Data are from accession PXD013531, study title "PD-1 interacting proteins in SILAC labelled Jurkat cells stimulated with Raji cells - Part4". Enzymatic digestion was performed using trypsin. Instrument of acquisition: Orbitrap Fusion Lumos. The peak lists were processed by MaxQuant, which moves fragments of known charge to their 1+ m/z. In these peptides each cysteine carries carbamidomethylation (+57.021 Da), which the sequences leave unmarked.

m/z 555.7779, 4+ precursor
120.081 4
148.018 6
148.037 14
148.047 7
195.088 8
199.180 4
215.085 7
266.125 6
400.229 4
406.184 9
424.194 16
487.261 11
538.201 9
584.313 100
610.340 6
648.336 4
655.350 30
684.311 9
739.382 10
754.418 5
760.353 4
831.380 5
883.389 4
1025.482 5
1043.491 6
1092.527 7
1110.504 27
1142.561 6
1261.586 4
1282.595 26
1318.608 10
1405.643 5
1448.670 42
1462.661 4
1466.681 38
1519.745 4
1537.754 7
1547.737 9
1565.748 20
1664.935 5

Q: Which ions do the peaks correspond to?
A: 400.229 [y4], 487.261 [y5], 584.313 [y6], 655.350 [y7], 754.418 [y8], 195.088 [b2], 266.125 [b3], 424.194 [b5], 684.311 [b7], 831.380 [b8], 1282.595 [b12], 1466.681 [b14], 1565.748 [b15], 406.184 [b5-18], 1448.670 [b14-18], 1547.737 [b15-18], 1537.754 [a15], 120.081 [imm. F]

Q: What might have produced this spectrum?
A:
#1 GHASAPYFGK[+8.0142]EEPSVAPSSTGK[+8.0142] (99%)